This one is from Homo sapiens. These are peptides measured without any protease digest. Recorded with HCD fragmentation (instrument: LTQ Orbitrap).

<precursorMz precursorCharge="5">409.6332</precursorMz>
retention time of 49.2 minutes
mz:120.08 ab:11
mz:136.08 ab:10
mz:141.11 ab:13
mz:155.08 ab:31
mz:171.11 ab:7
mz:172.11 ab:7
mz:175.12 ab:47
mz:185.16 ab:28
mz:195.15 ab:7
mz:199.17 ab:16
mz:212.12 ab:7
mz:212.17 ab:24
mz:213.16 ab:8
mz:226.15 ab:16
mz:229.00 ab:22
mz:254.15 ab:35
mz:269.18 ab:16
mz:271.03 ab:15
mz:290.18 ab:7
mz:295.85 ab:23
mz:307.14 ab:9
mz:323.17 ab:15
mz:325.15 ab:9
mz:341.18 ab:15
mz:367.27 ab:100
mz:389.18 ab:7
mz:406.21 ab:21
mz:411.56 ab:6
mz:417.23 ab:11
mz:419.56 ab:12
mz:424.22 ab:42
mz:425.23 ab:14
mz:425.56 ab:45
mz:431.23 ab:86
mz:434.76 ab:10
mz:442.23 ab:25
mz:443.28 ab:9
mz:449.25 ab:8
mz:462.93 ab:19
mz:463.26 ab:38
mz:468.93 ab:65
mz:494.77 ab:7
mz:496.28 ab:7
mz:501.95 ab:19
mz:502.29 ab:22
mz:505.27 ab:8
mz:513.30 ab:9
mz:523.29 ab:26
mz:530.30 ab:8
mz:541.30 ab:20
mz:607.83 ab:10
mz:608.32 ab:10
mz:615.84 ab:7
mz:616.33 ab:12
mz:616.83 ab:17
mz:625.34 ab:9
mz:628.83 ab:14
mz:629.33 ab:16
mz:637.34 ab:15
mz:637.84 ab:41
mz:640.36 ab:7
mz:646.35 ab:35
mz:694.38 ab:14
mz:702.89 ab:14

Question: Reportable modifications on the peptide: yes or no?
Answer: No, none.

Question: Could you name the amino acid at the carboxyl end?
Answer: Residue: arginine (R).

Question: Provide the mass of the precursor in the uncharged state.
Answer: Take the m/z, subtract 1.00728, multiply what remains by 5, and you get 2043.130 Da.

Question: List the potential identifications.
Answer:
1. PGVSTVVLGAYDLRRRER (firm, 99%)

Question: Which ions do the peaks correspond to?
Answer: 136.08 -> Y immonium | 155.08 -> b2 | 171.11 -> int. LG | 175.12 -> y1 | 185.16 -> int. VL-CO | 213.16 -> int. VL | 226.15 -> a3 | 254.15 -> b3 | 295.85 -> y6 3+ | 323.17 -> b4-H2O | 341.18 -> b4 | 424.22 -> b5-H2O | 431.23 -> y10 3+ | 434.76 -> y6-NH3 2+ | 442.23 -> b5 | 443.28 -> y6 2+ | 468.93 -> y11 3+ | 501.95 -> y12 3+ | 502.29 -> y12 3+ 13C | 513.30 -> a6 | 523.29 -> b6-H2O | 541.30 -> b6 | 637.34 -> y10-H2O 2+ | 637.84 -> y10-NH3 2+ | 640.36 -> b7 | 646.35 -> y10 2+ | 694.38 -> y11-NH3 2+ | 702.89 -> y11 2+

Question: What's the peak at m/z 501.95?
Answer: Ion: y12 3+. m/z: 501.95. Corresponds to the last 12 residues (VLGAYDLRRRER), charge 3+.